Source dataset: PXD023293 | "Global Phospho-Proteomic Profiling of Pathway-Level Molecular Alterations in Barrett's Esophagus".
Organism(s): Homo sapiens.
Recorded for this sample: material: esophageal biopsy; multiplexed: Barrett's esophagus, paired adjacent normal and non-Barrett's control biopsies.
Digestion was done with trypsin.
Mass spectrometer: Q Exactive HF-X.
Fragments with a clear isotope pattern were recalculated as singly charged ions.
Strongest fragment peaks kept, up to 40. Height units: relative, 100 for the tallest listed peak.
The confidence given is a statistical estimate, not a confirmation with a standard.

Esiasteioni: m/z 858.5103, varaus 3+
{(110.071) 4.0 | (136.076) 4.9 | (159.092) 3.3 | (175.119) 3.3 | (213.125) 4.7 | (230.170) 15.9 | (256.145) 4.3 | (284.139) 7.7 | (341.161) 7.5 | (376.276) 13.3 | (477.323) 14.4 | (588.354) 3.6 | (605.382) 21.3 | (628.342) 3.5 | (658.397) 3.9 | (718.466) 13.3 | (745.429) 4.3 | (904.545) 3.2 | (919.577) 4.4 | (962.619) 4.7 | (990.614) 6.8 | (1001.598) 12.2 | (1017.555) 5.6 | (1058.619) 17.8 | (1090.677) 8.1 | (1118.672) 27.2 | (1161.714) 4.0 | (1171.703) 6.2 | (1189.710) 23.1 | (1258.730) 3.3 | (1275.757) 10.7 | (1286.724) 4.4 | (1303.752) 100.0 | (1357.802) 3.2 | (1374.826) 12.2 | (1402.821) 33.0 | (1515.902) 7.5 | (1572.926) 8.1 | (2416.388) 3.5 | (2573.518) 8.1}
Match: [TMT6plex]-K[TMT6plex]QFGAQANVIGPWIQTK[TMT6plex]
Probability: 0.99
Mods: a TMT 6/10/11-plex tag on the N-terminus, a TMT 6/10/11-plex tag on K1 and a TMT 6/10/11-plex tag on K17
Chemical formula: C111[13C]12H196N27[15N]3O29
Cleavages seen: 13 of 16
Protein: Alpha-actinin-1 (ACTN1, P12814)
Residues: 633-649
Organism: Homo sapiens
Measured neutral mass: 2572.509 Da
Assigned peaks: 376.28 [y1], 477.32 [y2], 605.38 [y3], 718.47 [y4], 904.55 [y5], 1001.60 [y6], 1058.62 [y7], 1171.70 [y8], 919.58 [b4], 990.61 [b5], 1118.67 [b6], 1189.71 [b7], 1303.75 [b8], 1402.82 [b9], 1515.90 [b10], 1572.93 [b11], 588.35 [y3-NH3], 1286.72 [b8-NH3], 962.62 [a5], 1090.68 [a6], 1161.71 [a7], 1275.76 [a8], 1374.83 [a9], 2573.52 [precursor], 256.15 [int. PW-CO], 284.14 [int. PW], 341.16 [int. GPW], 159.09 [immonium W], 230.17 [whole tag]